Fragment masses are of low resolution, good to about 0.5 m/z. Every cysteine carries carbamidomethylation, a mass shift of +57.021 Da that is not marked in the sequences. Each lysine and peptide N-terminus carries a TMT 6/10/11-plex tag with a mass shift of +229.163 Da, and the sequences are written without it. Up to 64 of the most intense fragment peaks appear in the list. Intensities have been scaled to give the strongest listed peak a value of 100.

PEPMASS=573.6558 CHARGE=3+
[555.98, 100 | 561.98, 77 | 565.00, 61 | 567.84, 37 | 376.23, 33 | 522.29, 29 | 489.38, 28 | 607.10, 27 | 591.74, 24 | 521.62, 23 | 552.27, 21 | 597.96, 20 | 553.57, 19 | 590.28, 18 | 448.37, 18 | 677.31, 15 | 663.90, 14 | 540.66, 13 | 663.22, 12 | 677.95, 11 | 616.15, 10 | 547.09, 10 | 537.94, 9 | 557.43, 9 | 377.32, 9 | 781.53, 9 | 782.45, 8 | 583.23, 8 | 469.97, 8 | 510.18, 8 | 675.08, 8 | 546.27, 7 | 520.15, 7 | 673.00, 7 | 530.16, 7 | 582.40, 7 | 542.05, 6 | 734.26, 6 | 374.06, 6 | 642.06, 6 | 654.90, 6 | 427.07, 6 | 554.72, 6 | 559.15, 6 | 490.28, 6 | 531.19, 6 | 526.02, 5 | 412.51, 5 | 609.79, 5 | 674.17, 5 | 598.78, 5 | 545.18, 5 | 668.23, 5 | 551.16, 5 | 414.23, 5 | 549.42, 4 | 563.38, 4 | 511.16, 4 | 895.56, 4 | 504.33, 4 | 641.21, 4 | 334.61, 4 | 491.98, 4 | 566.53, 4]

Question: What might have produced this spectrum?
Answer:
* SHVDINM[Oxidation]STIK 99%

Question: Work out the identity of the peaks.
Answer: 565.00 [b8++], 567.84 [p-H2O+++], 376.23 [y1+], 489.38 [y2+], 521.62 [b7++], 590.28 [y3+], 448.37 [b6++], 677.31 [y4+], 616.15 [b9++], 377.32 [y1+ iso1], 781.53 [b5+], 490.28 [y2+ iso1], 668.23 [b4+], 895.56 [b6+]

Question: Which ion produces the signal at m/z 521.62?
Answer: That's b7++ at m/z 521.62, in other words the first 7 residues (SHVDINM), charge 2+.

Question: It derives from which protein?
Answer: rRNA biogenesis protein RRP5 (RRP5, Q05022), residues 1076 to 1086.

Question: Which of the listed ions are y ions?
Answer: y1, y2, y3 and y4.